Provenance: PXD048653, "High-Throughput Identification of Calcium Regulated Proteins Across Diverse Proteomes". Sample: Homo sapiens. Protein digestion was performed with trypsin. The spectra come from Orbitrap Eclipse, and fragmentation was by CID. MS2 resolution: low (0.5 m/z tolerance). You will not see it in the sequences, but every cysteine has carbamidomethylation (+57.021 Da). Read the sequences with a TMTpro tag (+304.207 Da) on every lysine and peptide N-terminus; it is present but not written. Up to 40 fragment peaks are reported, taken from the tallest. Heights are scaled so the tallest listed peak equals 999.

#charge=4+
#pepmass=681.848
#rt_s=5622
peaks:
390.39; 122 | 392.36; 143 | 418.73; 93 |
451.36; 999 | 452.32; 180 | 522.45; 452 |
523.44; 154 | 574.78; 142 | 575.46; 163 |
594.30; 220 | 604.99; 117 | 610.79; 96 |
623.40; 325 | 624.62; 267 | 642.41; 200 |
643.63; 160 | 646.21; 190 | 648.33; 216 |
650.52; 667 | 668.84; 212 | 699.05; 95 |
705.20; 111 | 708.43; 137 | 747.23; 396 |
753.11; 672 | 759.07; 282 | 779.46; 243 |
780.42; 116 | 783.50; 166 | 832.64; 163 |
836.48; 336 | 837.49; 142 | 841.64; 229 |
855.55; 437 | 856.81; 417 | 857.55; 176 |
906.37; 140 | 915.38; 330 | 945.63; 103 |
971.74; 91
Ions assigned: {"y1 +K": 451.36, "y2 +A": 522.45, "y3 +T": 623.40, "y4 +C": 783.50, "b3 +SMA": 594.30, "b4 +N": 708.43, "b5 +A": 779.46, "b6 +G": 836.48, "b14++": 841.64, "b15++ +F": 915.38, "b16++ +I": 971.74, "b13-H2O++": 759.07, "b14-H2O++": 832.64, "b1 or y4++": 392.36, "y1 13C": 452.32, "y2 13C": 523.44, "b5 13C": 780.42, "b6 13C": 837.49}
Plausible peptides: {"SMANAGPNTNGSQFFICTAK": "99%"}
Calculated mass: 2723.3657 Da
Share of listed intensity explained: 48%
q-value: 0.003